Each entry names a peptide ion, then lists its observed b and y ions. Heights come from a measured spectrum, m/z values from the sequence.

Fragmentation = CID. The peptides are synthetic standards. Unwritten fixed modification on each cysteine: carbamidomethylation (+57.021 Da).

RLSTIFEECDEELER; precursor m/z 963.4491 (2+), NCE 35
(357.224 | 1) = b3
(417.246 | 11) = y3
(458.272 | 2) = b4
(475.698 | 1) = y7^2
(546.288 | 15) = y4
(571.356 | 7) = b5
(675.331 | 77) = y5
(678.275 | 2) = y10^2
(690.809 | 3) = b11^2
(718.425 | 6) = b6
(734.817 | 2) = y11^2
(755.330 | 1) = b12^2
(785.341 | 2) = y12^2
(790.358 | 3) = y6
(811.872 | 1) = b13^2
(828.857 | 1) = y13^2
(847.467 | 31) = b7
(876.393 | 2) = b14^2
(885.399 | 1) = y14^2
(950.388 | 17) = y7
(976.510 | 18) = b8
(1079.431 | 22) = y8
(1136.541 | 3) = b9
(1208.474 | 6) = y9
(1251.567 | 100) = b10
(1355.542 | 12) = y10
(1380.610 | 21) = b11
(1468.626 | 3) = y11
(1509.653 | 19) = b12
(1569.674 | 3) = y12
(1622.737 | 9) = b13
(1656.706 | 5) = y13
(1751.779 | 20) = b14
(1769.790 | 9) = y14

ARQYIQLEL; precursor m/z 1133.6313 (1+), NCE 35
(356.204 | 4) = b3
(502.287 | 12) = y4
(519.267 | 4) = b4
(615.371 | 15) = y5
(632.352 | 8) = b5
(760.410 | 17) = b6
(778.435 | 2) = y6
(873.494 | 21) = b7
(1002.537 | 100) = b8
(1062.594 | 2) = y8

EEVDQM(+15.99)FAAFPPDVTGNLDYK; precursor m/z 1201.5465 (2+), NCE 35
(609.804 | 2) = y11^2
(709.352 | 3) = y6
(748.282 | 2) = b6
(810.399 | 6) = y7
(827.909 | 2) = y15^2
(895.350 | 2) = b7
(909.468 | 11) = y8
(965.456 | 2) = y17^2
(966.387 | 7) = b8
(1022.970 | 2) = y18^2
(1024.495 | 4) = y9
(1037.424 | 10) = b9
(1072.504 | 3) = y19^2
(1121.547 | 6) = y10
(1184.493 | 44) = b10
(1218.600 | 100) = y11
(1365.668 | 21) = y12
(1436.706 | 6) = y13
(1507.743 | 3) = y14
(1592.694 | 1) = b14
(1654.811 | 2) = y15

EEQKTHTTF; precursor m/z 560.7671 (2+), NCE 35
(166.086 | 9) = y1
(253.124 | 5) = y4^2
(259.092 | 7) = b2
(267.134 | 48) = y2
(368.182 | 32) = y3
(387.151 | 9) = b3
(427.704 | 18) = b7^2
(431.725 | 41) = y7^2
(478.228 | 100) = b8^2
(496.246 | 23) = y8^2
(505.241 | 27) = y4
(515.246 | 45) = b4
(606.288 | 27) = y5
(616.294 | 5) = b5
(734.383 | 32) = y6
(753.353 | 39) = b6
(854.400 | 48) = b7
(862.442 | 43) = y7